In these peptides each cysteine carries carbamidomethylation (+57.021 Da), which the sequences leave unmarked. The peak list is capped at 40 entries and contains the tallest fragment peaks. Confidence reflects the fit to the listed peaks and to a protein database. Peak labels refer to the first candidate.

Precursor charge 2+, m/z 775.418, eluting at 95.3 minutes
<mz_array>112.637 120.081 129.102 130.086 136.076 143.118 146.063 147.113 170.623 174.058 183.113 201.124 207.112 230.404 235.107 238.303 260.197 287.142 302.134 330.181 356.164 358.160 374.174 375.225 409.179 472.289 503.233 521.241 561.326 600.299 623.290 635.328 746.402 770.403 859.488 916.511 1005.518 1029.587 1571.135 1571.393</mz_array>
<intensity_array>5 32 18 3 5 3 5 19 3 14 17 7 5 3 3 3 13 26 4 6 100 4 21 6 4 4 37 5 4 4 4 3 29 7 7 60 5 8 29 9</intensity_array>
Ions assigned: {"y1": 147.113, "y2": 260.197, "y3": 375.225, "y5": 561.326, "y7": 746.402, "y8": 859.488, "y9": 916.511, "y10": 1029.587, "b1": 174.058, "b2": 287.142, "b3": 374.174, "b4": 521.241, "y1-H2O": 129.102, "y1-NH3": 130.086, "b3-H2O": 356.164, "b4-H2O": 503.233, "a1": 146.063, "int LS-H2O": 183.113, "int LS": 201.124, "int SF-CO": 207.112, "int SF": 235.107, "int SVD": 302.134, "immonium F": 120.081}
Shortlist:
1. [+42.0106]-MLSFLGLGQSVDIK | 99%
Molecular formula: C70H116N16O21S
Theoretical neutral mass: 1548.8222 Da
Share of listed intensity explained: 81%
Precursor neutral mass: 1548.821 Da

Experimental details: Source organism: Schistosoma mansoni. Sample details: material: esophageal fragment; time: adult, 45 days after mouse infection. The digestion used trypsin.